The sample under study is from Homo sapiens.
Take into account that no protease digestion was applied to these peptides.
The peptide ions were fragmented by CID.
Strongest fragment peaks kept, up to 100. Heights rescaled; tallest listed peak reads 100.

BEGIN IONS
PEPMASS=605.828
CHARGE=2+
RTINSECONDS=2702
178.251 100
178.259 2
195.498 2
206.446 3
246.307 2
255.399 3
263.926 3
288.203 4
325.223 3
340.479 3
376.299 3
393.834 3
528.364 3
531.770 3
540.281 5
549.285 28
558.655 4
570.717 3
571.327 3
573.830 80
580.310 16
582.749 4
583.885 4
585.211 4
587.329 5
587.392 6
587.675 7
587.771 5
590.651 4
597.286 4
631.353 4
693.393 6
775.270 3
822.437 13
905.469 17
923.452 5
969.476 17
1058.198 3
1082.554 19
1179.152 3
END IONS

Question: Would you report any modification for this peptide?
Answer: Yes. Modification list: oxidation on M3.

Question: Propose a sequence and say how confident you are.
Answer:
1. KLM(+15.99)ELYERL | 0.99

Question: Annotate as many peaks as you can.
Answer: 288.203 -> y2; 325.223 -> b3-64; 531.770 -> b8-17(2+); 540.281 -> b8(2+); 573.830 -> precursor-64(2+); 580.310 -> y4; 631.353 -> b5; 693.393 -> y5; 822.437 -> y6; 905.469 -> y7-64; 923.452 -> b7; 969.476 -> y7; 1082.554 -> y8

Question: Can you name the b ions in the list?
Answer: b5, b7 and b8.

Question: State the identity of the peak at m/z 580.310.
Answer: What appears at m/z 580.310 is y4, namely the last 4 residues (YERL), charge 1+.

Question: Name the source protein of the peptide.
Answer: ATP-binding cassette sub-family F member 2 (ABCF2, Q9UG63), residues 188 to 196.